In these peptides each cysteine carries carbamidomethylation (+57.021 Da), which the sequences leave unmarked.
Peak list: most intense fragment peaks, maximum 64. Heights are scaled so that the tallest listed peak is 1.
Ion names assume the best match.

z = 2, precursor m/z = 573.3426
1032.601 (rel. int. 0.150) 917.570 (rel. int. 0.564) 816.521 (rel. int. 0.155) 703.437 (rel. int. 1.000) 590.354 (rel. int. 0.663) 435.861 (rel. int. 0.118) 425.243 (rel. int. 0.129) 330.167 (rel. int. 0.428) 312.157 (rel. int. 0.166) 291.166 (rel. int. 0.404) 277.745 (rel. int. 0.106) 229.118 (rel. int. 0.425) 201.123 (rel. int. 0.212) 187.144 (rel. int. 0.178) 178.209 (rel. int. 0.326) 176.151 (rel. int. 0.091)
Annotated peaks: 291.17 [y3] | 590.35 [y6] | 703.44 [y7] | 816.52 [y8] | 917.57 [y9] | 1032.60 [y10] | 229.12 [b2] | 330.17 [b3] | 312.16 [b3-H2O] | 425.24 [b4-H2O] | 201.12 [a2]
Assignment: LDTILSLVSGK (99%)
Calculated mass: 1144.6703 Da
Precursor mass error: +0.3 ppm
Matched intensity: 84%
Bond coverage: 6 of 10
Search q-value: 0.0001
From protein: Small subunit processome component 20 homolog (LOC113494703, A0A7E5VKX4)

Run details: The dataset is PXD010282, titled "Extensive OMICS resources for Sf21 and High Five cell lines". The study covers Spodoptera frugiperda and Trichoplusia ni. Conditions of this sample: strain: High Five; material: cells; extract: tryptic peptides, high pH reversed-phase prefractionated; method: MaxQuant Andromeda peak list, HCD FTMS. The proteins had been digested by trypsin. Fragment m/z values are singly charged equivalents where a charge could be assigned, and as recorded otherwise.